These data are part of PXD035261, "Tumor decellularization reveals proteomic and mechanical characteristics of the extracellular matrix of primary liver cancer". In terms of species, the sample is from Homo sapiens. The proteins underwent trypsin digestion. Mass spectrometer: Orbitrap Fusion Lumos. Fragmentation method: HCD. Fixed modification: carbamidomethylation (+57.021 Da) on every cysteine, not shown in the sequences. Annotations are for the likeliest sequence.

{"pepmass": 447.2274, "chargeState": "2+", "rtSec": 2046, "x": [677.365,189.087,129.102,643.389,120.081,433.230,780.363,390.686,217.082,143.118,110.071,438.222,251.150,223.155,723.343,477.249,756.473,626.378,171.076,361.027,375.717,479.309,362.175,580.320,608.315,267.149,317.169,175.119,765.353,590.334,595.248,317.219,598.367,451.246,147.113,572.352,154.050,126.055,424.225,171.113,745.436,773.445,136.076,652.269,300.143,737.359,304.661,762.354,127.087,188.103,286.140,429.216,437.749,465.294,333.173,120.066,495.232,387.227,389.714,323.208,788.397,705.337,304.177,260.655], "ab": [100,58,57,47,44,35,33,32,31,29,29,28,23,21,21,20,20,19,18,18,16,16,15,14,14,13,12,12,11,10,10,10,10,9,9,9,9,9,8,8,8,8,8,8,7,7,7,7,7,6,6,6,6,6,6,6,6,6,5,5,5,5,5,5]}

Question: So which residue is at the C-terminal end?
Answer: That is lysine (K).

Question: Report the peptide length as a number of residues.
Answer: 8 residues long.

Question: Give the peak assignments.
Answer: {"147.11": "y1", "317.22": "y3", "477.25": "y4", "590.33": "y5", "677.37": "y6", "217.08": "b2", "129.10": "y1-H2O", "788.40": "y7-H2O", "189.09": "a2", "438.22": "parent-H2O++"}

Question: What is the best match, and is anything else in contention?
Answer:
  SESLCGLK, probable, 90%

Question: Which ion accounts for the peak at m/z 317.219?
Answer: m/z 317.219 is labelled y3, which refers to the last 3 residues (GLK), charge 1+.